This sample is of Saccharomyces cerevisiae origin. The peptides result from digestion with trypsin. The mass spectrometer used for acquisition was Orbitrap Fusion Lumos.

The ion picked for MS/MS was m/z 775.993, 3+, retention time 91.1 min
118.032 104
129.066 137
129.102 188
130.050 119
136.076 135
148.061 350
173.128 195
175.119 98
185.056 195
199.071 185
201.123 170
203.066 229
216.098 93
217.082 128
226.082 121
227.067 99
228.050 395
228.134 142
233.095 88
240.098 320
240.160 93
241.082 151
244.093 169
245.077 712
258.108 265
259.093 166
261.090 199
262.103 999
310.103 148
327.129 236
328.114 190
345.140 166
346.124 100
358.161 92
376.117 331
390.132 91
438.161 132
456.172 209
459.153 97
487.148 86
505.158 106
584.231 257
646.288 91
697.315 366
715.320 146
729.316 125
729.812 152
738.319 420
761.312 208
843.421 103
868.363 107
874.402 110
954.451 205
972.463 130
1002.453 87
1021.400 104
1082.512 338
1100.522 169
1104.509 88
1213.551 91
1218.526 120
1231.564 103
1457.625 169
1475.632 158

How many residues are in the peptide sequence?
The peptide has 19 residues.

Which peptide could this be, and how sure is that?
1) EQSEQLKEQMEDMEESINE [99%]

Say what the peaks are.
130.050: y1-H2O
148.061: y1
173.128: internal SI-CO
199.071: internal SE-H2O
201.123: internal SI
216.098: internal QS
217.082: internal SE
228.134: internal IN
233.095: internal ME-CO
240.098: b2-H2O
241.082: b2-NH3
244.093: y2-H2O
245.077: y2-NH3
258.108: b2
259.093: internal EE
261.090: internal ME
262.103: y2
327.129: b3-H2O
328.114: b3-NH3
345.140: b3
346.124: internal EES
358.161: y3-NH3
376.117: internal MED
390.132: internal MEE
456.172: b4-H2O
505.158: internal EDME
584.231: b5-H2O
697.315: b6-H2O
715.320: b6
729.316: b12-H2O++
729.812: b12-NH3++
738.319: b12++
843.421: b7
868.363: b14++
954.451: b8-H2O
972.463: b8
1082.512: b9-H2O
1100.522: b9
1213.551: b10-H2O
1231.564: b10
1457.625: b12-H2O
1475.632: b12

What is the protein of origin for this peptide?
Structural maintenance of chromosomes protein 4 (SMC4, Q12267), residues 1063 to 1081.